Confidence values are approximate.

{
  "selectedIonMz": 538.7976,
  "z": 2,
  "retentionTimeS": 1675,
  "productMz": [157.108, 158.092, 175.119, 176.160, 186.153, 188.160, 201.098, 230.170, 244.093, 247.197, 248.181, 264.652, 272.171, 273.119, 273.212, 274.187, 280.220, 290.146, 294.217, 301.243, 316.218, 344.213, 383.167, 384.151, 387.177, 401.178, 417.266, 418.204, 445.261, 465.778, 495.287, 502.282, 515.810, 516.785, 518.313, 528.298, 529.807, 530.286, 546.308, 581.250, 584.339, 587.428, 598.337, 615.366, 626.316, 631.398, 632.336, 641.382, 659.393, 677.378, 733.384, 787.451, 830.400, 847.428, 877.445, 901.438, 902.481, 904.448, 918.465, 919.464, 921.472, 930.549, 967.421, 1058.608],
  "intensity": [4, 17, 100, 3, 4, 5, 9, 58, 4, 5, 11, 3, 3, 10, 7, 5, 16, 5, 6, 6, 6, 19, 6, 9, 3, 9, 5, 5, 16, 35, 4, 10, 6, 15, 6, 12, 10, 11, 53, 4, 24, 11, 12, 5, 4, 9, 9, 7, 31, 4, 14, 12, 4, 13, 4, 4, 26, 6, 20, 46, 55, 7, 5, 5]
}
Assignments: y(1) 175.119, whole tag 230.170, b(3) 546.308, b(4) 659.393, b(6) 902.481, b(1) 344.213, y(1)-NH3 158.092, b(2) 445.261, y(6) 733.384, b(3)-H2O 528.298, b(5) 787.451, p-NH3²⁺ 530.286, y(2)-NH3 273.119, a(4) 631.398, y(3)-NH3 401.178, y(5) 632.336, b(4)-H2O 641.382, a(1) 316.218, a(3) 518.313, a(2) 417.266, y(3) 418.204, y(2) 290.146, y(1)-H2O 157.108, QD internal 244.093
Best candidate: [+229.1629]-NTTIQDR
Estimated confidence: 0.99
Other candidates: none close
Calculated monoisotopic mass: 1075.5825 Da | Explained intensity: 52% | Backbone bonds with an ion: 6 of 6 | From protein: Probable cytochrome P450 6t1 (Cyp6t1, Q9VRI9) | Observed mass: 1075.581 Da

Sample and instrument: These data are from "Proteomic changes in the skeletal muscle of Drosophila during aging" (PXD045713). The sample was taken from Drosophila melanogaster. Recorded for this sample: run type: fraction series; strain: w1118; material: thorax (skeletal muscle), male; mixed conditions: age 1 week and 8 weeks; fraction: 2. Digested with trypsin. Tandem mass spectra were obtained on Orbitrap Fusion by means of HCD fragmentation.